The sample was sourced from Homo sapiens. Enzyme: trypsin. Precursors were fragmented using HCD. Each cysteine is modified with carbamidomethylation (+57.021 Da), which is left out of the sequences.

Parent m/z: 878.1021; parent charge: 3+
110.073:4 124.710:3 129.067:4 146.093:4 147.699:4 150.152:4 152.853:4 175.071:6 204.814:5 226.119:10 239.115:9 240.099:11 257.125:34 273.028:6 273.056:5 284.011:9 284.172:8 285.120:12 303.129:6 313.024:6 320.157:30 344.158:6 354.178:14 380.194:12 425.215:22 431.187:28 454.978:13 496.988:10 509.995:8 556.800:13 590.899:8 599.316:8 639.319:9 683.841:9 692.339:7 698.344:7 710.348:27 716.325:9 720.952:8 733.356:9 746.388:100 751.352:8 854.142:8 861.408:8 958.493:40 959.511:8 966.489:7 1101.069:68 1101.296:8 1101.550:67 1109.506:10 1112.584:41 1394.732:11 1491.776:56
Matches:
1) SSQQPSTPQQAPPGQPQQGTFVAHK at M+1: 90%
Mods: none
Elemental formula: C113H175N35O38
Matched intensity: 59%
From protein: Zinc finger CCCH domain-containing protein 18 (ZC3H18, Q86VM9)
Location: 790-814
Organism: Homo sapiens
Observed mass: 2631.284 Da (M+1 peak)
Order not fixed by the main ion series: P5-T7, P8-A11, P13-Q15, P16-A23, H24-K25
Peak labels:
110.073 4 H immonium
124.710 3 ?
129.067 4 ?
146.093 4 ?
147.699 4 ?
150.152 4 ?
152.853 4 ?
175.071 6 b2
204.814 5 ?
226.119 10 int. QP
239.115 9 ?
240.099 11 ?
257.125 34 int. QQ
273.028 6 ?
273.056 5 ?
284.011 9 ?
284.172 8 y2
285.120 12 b3-H2O
303.129 6 b3
313.024 6 ?
320.157 30 ?
344.158 6 int. SQQ
354.178 14 int. QQP
380.194 12 int. PPGQ
425.215 22 int. PQQA
431.187 28 b4
454.978 13 ?
496.988 10 ?
509.995 8 ?
556.800 13 y10++
590.899 8 ?
599.316 8 ?
639.319 9 ?
683.841 9 ?
692.339 7 ?
698.344 7 ?
710.348 27 ?
716.325 9 b7
720.952 8 ?
733.356 9 ?
746.388 100 y14++
751.352 8 ?
854.142 8 ?
861.408 8 ?
958.493 40 y18++
959.511 8 ?
966.489 7 ?
1101.069 68 y21++
1101.296 8 ?
1101.550 67 ?
1109.506 10 ?
1112.584 41 y10
1394.732 11 y13
1491.776 56 y14